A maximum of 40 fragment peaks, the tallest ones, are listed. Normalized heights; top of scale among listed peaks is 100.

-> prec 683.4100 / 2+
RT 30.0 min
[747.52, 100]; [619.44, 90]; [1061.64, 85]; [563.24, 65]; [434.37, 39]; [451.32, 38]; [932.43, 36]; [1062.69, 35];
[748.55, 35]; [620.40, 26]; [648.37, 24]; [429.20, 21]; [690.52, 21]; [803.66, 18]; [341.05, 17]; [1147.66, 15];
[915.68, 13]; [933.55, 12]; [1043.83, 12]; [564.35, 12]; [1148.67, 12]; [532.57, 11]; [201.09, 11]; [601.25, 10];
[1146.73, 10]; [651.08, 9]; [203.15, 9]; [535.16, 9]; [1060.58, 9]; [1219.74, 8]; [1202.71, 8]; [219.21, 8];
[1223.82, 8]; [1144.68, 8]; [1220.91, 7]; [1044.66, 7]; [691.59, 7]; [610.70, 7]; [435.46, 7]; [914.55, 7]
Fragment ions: 451.32 -> y1 +K(+304.21), 619.44 -> y3 +PA, 690.52 -> y4 +A, 803.66 -> y5 +L, 932.43 -> y6 +E, 434.37 -> b1 +(+304.21)-E, 563.24 -> b2 +E, 747.52 -> b4 +LA, 914.55 -> y6-H2O, 535.16 -> a2, 648.37 -> a3, 915.68 -> b6 or y6-NH3, 435.46 -> b1 isotope, 564.35 -> b2 isotope, 620.40 -> y3 isotope, 691.59 -> y4 isotope, 748.55 -> b4 isotope, 933.55 -> y6 isotope
Candidate: (+304.21)-EELAPAK(+304.21)
Confidence in the match: very high, 98%
Modifications: an iTRAQ 8-plex tag on the N-terminus and an iTRAQ 8-plex tag on K7; Elemental formula: C47[13C]14H104N14[15N]2O18; Share of listed intensity explained: 63%; Source protein: Apoptotic chromatin condensation inducer in the nucleus (Acin1, E9PST5); Observed mass: 1364.805 Da

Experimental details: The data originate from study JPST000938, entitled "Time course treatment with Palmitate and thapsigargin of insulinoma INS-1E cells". Sample organism: Rattus rattus. Experimental condition: material: INS-1E insulinoma cells; strain: INS-1E. Peptides were produced with trypsin as the protease. Measured on LTQ Orbitrap Velos (CID). The fragment scans are low resolution (about ±0.5 m/z).